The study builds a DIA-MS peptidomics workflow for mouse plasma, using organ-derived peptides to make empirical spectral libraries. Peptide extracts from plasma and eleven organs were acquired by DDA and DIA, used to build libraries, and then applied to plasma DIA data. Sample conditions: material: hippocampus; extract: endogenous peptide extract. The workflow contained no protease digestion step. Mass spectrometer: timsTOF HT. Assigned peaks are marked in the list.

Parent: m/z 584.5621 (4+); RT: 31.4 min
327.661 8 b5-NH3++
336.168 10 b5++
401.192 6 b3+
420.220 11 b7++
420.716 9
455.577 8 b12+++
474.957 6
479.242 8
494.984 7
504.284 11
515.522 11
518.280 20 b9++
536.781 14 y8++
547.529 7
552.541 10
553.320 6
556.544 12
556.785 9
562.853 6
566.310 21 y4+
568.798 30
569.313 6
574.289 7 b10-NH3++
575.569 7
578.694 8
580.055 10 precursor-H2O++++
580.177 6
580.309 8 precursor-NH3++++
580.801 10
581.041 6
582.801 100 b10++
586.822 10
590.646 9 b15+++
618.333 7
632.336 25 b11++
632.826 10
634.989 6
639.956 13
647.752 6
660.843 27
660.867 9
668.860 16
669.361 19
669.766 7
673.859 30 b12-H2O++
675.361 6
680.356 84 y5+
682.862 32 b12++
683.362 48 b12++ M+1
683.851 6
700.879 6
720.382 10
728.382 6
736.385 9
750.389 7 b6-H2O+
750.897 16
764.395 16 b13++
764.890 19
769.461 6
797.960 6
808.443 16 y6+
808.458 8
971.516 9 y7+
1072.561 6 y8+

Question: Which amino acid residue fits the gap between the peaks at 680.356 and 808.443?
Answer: Peak-to-peak difference 128.087; matches lysine (K), residue mass 128.095.

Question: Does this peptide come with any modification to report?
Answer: Yes: acetylation on the N-terminus.

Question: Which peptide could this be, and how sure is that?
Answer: {"(+42.01)-ARMNRPAPVEVTYKNMRFL": "high"}

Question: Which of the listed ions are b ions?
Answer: b3, b5, b7, b9, b10, b11, b12, b13 and b15.

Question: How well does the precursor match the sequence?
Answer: A theoretical m/z of 584.5595 puts the error at +4.4 ppm.